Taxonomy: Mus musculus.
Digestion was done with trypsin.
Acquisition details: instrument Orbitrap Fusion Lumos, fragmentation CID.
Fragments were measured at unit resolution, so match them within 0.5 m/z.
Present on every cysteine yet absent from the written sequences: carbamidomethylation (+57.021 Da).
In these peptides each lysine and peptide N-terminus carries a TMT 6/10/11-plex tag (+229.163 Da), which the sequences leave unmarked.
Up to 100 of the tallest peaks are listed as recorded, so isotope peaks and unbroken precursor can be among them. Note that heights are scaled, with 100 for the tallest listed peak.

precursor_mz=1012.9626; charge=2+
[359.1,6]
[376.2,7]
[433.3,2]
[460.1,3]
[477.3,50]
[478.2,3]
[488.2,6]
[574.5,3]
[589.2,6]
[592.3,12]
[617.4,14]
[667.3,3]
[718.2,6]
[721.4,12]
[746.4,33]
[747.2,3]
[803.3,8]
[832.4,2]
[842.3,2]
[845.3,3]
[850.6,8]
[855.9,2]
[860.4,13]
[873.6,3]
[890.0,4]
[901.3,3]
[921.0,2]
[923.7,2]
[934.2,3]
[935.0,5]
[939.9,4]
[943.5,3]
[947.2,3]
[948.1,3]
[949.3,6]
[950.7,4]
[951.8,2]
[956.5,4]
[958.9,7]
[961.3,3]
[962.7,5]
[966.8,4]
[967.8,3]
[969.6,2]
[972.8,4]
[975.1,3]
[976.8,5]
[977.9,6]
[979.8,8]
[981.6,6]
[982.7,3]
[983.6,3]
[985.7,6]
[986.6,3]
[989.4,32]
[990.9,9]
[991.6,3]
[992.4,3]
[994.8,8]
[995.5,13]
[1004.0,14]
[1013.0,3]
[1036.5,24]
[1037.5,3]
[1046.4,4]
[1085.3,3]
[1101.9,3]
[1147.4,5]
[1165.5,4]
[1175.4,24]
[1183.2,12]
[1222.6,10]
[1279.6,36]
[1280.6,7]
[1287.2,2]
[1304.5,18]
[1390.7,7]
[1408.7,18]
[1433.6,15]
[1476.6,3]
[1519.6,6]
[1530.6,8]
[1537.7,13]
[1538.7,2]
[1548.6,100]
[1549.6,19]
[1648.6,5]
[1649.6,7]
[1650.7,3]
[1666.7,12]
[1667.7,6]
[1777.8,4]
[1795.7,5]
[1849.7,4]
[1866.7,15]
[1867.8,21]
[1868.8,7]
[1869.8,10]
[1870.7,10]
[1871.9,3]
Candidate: EEEEGGEGEEEDTK (99%)
Chemical formula: C76[13C]8H131N17[15N]2O38; Share of listed intensity explained: 66%; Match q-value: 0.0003; Protein: Neurofilament light polypeptide (Nefl, P08551); Location: 508-521; Observed mass: 2023.911 Da; Order not shown by the fragments: none
Peaks accounted for:
- b1, 359.1
- y1, 376.2
- y2, 477.3
- y2 13C, 478.2
- b2, 488.2
- a3, 589.2
- y3, 592.3
- b3, 617.4
- y4, 721.4
- b4, 746.4
- b4 13C, 747.2
- b5, 803.3
- b6-H2O, 842.3
- y5, 850.6
- b6, 860.4
- b7, 989.4
- p-H2O++, 1004.0
- y7, 1036.5
- y7 13C, 1037.5
- b8, 1046.4
- y8, 1165.5
- b9, 1175.4
- y9, 1222.6
- y10, 1279.6
- y10 13C, 1280.6
- b10, 1304.5
- y11-H2O, 1390.7
- y11, 1408.7
- b11, 1433.6
- y12-H2O, 1519.6
- b12-H2O, 1530.6
- y12, 1537.7
- y12 13C, 1538.7
- b12, 1548.6
- b12 13C, 1549.6
- y13-H2O, 1648.6
- b13, 1649.6
- b13 13C, 1650.7
- y13, 1666.7
- y13 13C, 1667.7